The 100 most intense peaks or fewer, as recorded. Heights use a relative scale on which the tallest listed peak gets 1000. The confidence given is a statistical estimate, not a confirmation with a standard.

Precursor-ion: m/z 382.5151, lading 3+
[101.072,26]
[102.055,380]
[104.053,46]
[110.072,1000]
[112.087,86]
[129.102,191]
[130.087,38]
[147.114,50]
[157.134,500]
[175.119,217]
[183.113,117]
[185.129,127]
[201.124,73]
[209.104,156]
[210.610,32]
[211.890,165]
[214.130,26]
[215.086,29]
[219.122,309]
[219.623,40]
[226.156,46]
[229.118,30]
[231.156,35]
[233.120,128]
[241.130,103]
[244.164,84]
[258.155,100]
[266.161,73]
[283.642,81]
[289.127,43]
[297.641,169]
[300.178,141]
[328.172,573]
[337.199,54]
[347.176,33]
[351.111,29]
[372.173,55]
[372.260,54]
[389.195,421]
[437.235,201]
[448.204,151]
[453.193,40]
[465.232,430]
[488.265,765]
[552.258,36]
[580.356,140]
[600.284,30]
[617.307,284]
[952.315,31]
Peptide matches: {"RGNHEVM(ox)MR": "80%", "RGNHEVMM(ox)R": "20%"}
The site of the modification is ambiguous.
Protein match: Aconitate hydratase A (citB, P09339)
Observed mass: 1144.523 Da
Explained peaks (top candidate): immonium E (102.055), immonium M (104.053), immonium H (110.072), immonium R-NH3 (112.087), y1 (175.119), b2 (214.130), b4(2+) (233.120), b5-NH3(2+) (289.127), b5(2+) (297.641), a3 (300.178), b3 (328.172), b6(2+) (347.176), y3-CH4SO (389.195), a4 (437.235), b4-NH3 (448.204), y3 (453.193), b4 (465.232), y4-CH4SO (488.265), y4 (552.258), y5-CH4SO (617.307)

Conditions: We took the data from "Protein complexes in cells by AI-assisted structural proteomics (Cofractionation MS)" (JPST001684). The biological material was derived from Bacillus subtilis subsp. subtilis str. 168. The sample: strain: 168. Peptides were generated by digestion with trypsin. Acquired on Q Exactive.